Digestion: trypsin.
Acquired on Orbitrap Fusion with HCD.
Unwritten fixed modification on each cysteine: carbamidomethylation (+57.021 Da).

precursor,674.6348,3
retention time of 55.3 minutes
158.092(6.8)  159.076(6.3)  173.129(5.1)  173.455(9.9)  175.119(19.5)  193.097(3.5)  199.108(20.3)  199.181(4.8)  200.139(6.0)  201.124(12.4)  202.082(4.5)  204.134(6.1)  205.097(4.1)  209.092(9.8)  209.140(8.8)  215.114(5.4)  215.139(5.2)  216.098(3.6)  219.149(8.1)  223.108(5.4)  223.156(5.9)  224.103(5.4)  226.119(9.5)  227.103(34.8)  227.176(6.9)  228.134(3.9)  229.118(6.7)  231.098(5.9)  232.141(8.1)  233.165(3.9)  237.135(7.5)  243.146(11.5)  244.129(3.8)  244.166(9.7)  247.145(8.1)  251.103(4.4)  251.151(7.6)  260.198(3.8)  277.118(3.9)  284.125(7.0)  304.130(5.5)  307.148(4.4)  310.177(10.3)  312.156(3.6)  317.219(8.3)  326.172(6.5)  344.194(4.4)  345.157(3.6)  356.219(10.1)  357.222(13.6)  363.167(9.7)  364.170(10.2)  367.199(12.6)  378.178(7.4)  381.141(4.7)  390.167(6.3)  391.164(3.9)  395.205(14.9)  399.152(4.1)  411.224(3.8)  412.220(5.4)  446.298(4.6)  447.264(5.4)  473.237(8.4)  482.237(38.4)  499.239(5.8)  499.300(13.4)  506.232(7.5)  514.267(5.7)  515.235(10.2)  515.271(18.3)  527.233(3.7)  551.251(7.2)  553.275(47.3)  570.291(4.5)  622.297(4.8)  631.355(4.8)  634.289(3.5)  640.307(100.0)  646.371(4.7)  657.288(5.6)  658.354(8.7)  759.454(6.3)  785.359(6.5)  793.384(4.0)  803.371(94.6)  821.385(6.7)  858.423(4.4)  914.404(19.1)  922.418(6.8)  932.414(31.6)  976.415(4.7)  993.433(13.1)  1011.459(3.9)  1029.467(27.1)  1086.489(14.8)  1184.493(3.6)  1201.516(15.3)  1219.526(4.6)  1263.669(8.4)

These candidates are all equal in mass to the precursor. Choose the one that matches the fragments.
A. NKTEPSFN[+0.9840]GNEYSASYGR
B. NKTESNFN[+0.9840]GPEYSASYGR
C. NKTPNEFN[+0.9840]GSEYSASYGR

Option: B; peptide: NKTESNFN[+0.9840]GPEYSASYGR. The b and y ions that match come to 13 for A, 18 for B and 11 for C.

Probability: 99%
Fragment matches:
158.092: y1-17
159.076: internal-SA
175.119: y1
199.108: internal-PE-28
202.082: internal-SN
209.092: internal-PE-18
215.114: y2-17
223.108: internal-YS-28
226.119: b2-17
227.103: internal-PE
231.098: internal-TE
232.141: y2
243.146: b2
251.103: internal-YS
284.125: internal-GPE
344.194: b3
378.178: y3-17
390.167: internal-PEY
395.205: y3
399.152: internal-N[+0.9840]GPE
473.237: b4
482.237: y4
506.232: y9-18^2
515.235: y9^2
553.275: y5
622.297: y6-18
640.307: y6
657.288: b6-17
785.359: y7-18
793.384: a7
803.371: y7
821.385: b7
914.404: y8-18
932.414: y8
993.433: b9
1011.459: y9-18
1029.467: y9
1086.489: y10
1184.493: y11-17
1201.516: y11
1219.526: b11